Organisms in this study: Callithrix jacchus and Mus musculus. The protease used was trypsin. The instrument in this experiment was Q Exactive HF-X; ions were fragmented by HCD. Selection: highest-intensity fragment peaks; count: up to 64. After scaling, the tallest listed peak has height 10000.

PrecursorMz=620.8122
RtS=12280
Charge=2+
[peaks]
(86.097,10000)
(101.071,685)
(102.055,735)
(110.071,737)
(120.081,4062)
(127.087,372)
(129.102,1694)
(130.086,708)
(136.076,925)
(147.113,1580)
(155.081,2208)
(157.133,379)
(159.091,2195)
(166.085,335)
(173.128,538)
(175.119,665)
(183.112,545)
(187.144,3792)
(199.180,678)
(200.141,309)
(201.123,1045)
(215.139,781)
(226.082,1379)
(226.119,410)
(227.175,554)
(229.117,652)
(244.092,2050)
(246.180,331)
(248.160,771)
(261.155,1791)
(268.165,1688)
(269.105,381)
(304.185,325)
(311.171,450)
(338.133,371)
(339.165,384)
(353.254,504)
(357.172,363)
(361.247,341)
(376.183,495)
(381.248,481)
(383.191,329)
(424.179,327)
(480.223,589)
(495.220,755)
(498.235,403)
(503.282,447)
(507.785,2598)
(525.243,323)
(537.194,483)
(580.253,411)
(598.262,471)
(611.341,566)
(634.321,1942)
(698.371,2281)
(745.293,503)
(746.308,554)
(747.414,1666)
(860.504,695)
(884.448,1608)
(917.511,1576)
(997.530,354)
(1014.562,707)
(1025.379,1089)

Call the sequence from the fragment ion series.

Neutral precursor mass: 1239.610 Da, from m/z 620.8122 at charge 2+.

y series, C-terminal end first, starting from the mass of water plus a proton (19.018):
y1 147.113: +128.095 = K
y2 248.160: +101.047 = T
y3 361.247: +113.087 = L/I
y5 611.341: +250.094 = a gap that may be S + Y (this step gives no order)
y6 698.371: +87.030 = S
y7 884.448: +186.077 = W
y8 997.530: +113.082 = L/I
Last y ion to whole peptide (MH+): 243.09 = a gap that may be D + Q, or E + N, or G + W (this step gives no order)

We read the b series from the N-terminus, starting from a proton (1.007):
b2 244.092: +243.085 = a gap that may be D + Q, or E + N, or G + W (this step gives no order)
b3 357.172: +113.080 = L/I

These steps get as far as {243.085}LWS{250.094}LTK, leaving the gaps open. I and L are not distinguished.

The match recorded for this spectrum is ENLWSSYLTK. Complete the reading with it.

243.085: EN, 243.086 by calculation
250.094: SY, 250.095 by calculation
Peptide mass: 1239.614 Da (calculated).

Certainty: near certain
Fragment annotation: 86.097 (Imm-L/I), 102.055 (a1), 129.102 (y1-H2O), 130.086 (y1-NH3), 136.076 (Imm-Y), 147.113 (y1), 159.091 (Imm-W), 226.082 (b2-H2O), 244.092 (b2), 248.160 (y2), 338.133 (int. SSY), 339.165 (b3-H2O), 357.172 (b3), 361.247 (y3), 525.243 (b4-H2O), 611.341 (y5), 698.371 (y6), 884.448 (y7), 997.530 (y8)